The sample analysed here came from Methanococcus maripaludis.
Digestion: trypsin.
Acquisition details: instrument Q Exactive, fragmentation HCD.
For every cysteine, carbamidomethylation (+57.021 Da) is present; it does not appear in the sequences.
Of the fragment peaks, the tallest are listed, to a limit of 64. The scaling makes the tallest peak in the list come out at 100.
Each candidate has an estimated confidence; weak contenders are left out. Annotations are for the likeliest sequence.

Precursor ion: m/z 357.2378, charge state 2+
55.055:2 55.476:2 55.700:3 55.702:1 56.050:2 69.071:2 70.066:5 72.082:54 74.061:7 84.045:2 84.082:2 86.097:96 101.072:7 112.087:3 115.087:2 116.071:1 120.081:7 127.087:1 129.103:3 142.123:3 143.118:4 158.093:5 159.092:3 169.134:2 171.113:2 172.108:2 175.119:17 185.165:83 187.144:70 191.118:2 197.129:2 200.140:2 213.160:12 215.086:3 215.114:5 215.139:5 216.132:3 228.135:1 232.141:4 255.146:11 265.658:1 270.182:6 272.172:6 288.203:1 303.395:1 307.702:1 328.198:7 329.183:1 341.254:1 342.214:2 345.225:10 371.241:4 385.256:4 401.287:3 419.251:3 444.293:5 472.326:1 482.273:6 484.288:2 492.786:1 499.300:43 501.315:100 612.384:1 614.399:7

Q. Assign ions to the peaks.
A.
- 175.119: y1
- 232.141: y2
- 345.225: y3
- 444.293: y4
- 501.315: y5
- 614.399: y6
- 307.702: y6^2
- 213.160: b2
- 270.182: b3
- 158.093: y1-NH3
- 215.114: y2-NH3
- 328.198: y3-NH3
- 484.288: y5-NH3
- 185.165: a2
- 143.118: IG-CO internal
- 171.113: IG internal
- 72.082: imm V
- 86.097: imm L/I
- 112.087: imm R-NH3

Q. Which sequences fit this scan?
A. VIGVLGR
ID confidence: 90%
Close rivals: VIGVIGR [5%]

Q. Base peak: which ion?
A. The ion y5 accounts for m/z 501.315: the last 5 residues (GVLGR), charge 1+.

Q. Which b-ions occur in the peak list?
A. b2 and b3.

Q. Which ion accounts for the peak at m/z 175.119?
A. For m/z 175.119, the assignment is y1: the last residue (R), charge 1+.